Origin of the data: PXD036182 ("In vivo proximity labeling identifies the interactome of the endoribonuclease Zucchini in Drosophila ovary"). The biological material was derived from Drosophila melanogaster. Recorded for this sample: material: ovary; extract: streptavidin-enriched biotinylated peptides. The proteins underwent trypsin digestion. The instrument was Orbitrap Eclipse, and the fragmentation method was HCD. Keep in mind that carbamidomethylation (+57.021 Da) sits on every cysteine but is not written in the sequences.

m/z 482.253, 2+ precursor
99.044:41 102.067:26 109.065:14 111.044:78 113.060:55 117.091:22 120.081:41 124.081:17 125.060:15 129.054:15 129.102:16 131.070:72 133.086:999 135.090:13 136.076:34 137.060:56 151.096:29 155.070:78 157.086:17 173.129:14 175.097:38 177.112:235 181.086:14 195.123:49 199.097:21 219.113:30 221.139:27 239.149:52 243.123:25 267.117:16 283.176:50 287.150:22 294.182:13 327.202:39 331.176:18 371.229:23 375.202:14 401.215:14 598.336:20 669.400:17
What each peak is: 294.182 y2 +FK, 669.400 y5 +VYL, 129.102 y1-H2O, 267.117 a2, 120.081 F immonium, 136.076 Y immonium
Peptide: YMVYLFK
Est. probability: 0.30
Neutral mass: 962.491 Da